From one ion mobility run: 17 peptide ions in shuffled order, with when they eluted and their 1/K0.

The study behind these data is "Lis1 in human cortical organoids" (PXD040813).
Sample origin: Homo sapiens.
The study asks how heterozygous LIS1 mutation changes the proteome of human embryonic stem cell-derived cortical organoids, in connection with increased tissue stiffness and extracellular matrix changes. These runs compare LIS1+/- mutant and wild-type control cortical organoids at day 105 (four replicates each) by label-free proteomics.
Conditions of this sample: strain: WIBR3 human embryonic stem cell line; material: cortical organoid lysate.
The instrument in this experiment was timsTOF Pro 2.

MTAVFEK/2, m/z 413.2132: 20.7 min, 1/K0 0.736
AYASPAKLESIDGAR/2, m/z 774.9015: 32.0 min, 1/K0 0.994
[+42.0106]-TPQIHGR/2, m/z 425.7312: 3.9 min, 1/K0 0.750
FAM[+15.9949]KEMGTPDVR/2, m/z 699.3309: 21.3 min, 1/K0 0.948
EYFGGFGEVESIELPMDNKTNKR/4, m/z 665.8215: 63.8 min, 1/K0 0.863
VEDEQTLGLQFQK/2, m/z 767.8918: 45.0 min, 1/K0 0.980
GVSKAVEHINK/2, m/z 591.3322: 7.2 min, 1/K0 0.901
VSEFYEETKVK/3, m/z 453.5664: 22.7 min, 1/K0 0.740
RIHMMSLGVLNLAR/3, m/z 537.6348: 55.6 min, 1/K0 0.804
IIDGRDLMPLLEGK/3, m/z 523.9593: 65.0 min, 1/K0 0.755
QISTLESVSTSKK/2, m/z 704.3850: 17.5 min, 1/K0 0.969
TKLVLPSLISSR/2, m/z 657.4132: 52.2 min, 1/K0 0.938
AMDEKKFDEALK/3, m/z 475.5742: 22.8 min, 1/K0 0.747
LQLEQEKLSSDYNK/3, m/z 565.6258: 30.2 min, 1/K0 0.820
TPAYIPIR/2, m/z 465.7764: 36.5 min, 1/K0 0.816
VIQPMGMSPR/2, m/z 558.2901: 31.5 min, 1/K0 0.841
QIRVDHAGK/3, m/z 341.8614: 2.6 min, 1/K0 0.640